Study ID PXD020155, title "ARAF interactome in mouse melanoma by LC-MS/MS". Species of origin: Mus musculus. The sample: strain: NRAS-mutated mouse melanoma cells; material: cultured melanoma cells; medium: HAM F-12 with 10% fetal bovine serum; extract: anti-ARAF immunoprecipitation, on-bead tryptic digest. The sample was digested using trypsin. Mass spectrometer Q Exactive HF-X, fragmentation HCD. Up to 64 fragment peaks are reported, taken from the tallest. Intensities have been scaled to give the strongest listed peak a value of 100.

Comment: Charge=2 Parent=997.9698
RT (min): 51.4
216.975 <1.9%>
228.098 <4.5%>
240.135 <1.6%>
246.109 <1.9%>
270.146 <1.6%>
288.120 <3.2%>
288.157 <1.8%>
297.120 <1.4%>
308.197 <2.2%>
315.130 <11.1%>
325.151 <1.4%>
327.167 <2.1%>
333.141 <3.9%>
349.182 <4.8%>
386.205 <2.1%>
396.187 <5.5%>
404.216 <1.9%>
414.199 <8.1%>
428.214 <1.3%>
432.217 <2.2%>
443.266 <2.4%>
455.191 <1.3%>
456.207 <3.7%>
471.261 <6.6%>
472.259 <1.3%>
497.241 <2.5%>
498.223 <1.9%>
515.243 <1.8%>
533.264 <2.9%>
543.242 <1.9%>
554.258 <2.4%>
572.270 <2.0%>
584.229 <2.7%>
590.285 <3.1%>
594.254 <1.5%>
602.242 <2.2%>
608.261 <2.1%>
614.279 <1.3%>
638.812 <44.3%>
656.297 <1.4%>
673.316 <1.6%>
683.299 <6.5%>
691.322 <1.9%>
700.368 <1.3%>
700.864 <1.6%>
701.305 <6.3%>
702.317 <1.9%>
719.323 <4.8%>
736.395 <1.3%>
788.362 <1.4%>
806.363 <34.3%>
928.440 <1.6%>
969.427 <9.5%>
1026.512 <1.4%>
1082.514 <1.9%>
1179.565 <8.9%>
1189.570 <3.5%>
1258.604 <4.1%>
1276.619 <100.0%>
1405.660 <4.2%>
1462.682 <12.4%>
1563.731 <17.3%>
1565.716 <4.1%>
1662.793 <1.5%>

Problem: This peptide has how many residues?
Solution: The peptide is 20 residues long.

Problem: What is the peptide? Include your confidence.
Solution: {"SSASVTGEPPLYPTGSDSSR": "99%"}

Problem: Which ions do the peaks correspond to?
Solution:
m/z 349.182: y3 +SSR
m/z 608.261: y6 +GSD
m/z 806.363: y8 +PT
m/z 969.427: y9 +Y
m/z 1082.514: y10 +L
m/z 1179.565: y11 +P
m/z 1276.619: y12 +P
m/z 638.812: y12++
m/z 1405.660: y13 +E
m/z 1462.682: y14 +G
m/z 1563.731: y15 +T
m/z 1662.793: y16 +V
m/z 246.109: b3 +SSA
m/z 333.141: b4 +S
m/z 590.285: b7 +VTG
m/z 719.323: b8 +E
m/z 1026.512: b11 +PPL
m/z 1189.570: b12 +Y
m/z 788.362: y8-H2O
m/z 1258.604: y12-H2O
m/z 228.098: b3-H2O
m/z 315.130: b4-H2O
m/z 414.199: b5-H2O
m/z 515.243: b6-H2O
m/z 572.270: b7-H2O
m/z 701.305: b8-H2O
m/z 691.322: a8
m/z 270.146: int SVT-H2O
m/z 288.120: int TGE
m/z 288.157: int SVT
m/z 308.197: int PPL
m/z 471.261: int PPLY

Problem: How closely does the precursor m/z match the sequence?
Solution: Taking 997.9687 as the calculated m/z, the error equals +1.1 ppm.

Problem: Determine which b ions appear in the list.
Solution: b3, b4, b7, b8, b11 and b12.

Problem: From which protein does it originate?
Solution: Nuclear pore complex protein Nup214 (Nup214, Q80U93), residues 489 to 508.